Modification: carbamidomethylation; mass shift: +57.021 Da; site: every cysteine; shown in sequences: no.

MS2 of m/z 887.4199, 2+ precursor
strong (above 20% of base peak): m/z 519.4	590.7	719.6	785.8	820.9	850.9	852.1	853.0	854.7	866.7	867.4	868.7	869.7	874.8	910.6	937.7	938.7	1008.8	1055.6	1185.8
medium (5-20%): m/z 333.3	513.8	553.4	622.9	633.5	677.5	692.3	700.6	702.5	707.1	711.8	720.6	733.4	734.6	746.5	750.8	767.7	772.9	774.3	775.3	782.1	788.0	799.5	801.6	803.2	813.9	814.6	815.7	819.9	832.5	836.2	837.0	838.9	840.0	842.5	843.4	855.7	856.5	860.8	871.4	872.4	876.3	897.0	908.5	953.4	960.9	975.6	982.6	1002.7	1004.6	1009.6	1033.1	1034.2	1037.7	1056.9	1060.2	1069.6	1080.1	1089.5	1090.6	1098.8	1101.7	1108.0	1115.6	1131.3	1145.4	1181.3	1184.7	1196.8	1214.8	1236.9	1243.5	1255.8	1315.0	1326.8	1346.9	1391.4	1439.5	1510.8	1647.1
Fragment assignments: 333.3: y3 +SAR; 519.4: y5 +SV; 590.7: y6 +A; 719.6: y7 +E; 866.7: y8 +F; 937.7: y9 +A; 1008.8: y10 +A; 1236.9: y12 +EV; 908.5: b9; 1055.6: b10 +F; 1184.7: b11 +E; 1255.8: b12 +A; 702.5: y7-NH3; 1037.7: b10-H2O; 1510.8: b15-H2O; 720.6: y7 13C; 1009.6: y10 13C
Call: YASSEEVAAFEASVSAR, probability 0.99
Mods: none; Elemental formula: C76H116N20O29; Observed mass: 1772.825 Da

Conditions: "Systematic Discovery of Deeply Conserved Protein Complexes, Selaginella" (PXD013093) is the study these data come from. The material is from Selaginella moellendorffii. Recorded for this sample: run type: fraction series; material: green tissue; extract: native protein extract, size exclusion chromatography; fraction: SEC fraction 33. Peptides were produced with trypsin as the protease. What were the spectra measured on? Orbitrap Fusion Lumos. The fragment scans are low resolution (about ±0.5 m/z).